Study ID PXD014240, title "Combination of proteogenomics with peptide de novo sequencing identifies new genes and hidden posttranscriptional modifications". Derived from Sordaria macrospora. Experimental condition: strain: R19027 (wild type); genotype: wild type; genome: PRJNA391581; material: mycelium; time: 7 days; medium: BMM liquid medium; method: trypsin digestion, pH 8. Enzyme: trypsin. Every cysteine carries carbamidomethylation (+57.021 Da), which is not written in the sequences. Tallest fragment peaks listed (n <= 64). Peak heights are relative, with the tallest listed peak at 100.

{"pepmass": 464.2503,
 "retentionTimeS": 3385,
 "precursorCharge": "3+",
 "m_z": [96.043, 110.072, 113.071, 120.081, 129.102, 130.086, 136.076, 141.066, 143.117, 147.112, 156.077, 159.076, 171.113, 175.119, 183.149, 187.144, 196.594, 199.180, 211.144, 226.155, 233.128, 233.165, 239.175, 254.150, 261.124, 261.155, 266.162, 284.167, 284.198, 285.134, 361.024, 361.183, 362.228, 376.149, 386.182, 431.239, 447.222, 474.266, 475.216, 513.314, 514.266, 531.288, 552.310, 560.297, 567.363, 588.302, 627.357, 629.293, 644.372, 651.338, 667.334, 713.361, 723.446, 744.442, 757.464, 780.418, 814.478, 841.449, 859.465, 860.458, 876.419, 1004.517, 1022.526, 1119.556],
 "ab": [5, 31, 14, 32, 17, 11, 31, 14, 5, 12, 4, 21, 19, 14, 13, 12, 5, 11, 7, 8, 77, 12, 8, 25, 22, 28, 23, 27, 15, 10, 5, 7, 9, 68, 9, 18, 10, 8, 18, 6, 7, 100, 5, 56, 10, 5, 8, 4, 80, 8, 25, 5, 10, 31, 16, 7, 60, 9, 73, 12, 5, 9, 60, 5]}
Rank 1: GTLPYDVLTFHK
Assignment confidence: very strong
Calculated monoisotopic mass: 1389.7293 Da
Mass error: -0.1 ppm
Share of listed intensity explained: 48%
Bonds covered: 8 of 11
Source protein: Cytochrome P450 monooxygenase (SMACR_03616, A0A8S9A5Z3)
Protein's organism: Sordaria macrospora
Order not shown by the fragments: G1-T2, Y5-D6, V7-L8
Peaks accounted for: Imm-H at 110.072; Imm-F at 120.081; y(1)-18 at 129.102; y(1)-17 at 130.086; Imm-Y at 136.076; b(2)-18 at 141.066; y(1) at 147.112; b(2) at 159.076; b(3)-18 at 254.150; y(2)-18 at 266.162; y(2) at 284.167; int(PYD) at 376.149; int(TFH) at 386.182; y(3) at 431.239; int(PYDV) at 475.216; b(5)-18 at 514.266; y(9)(2+) at 560.297; int(PYDVL) at 588.302; y(5)-18 at 627.357; b(6)-18 at 629.293; y(6) at 744.442; b(8)-18 at 841.449; b(8) at 859.465; y(8)-18 at 1004.517; y(8) at 1022.526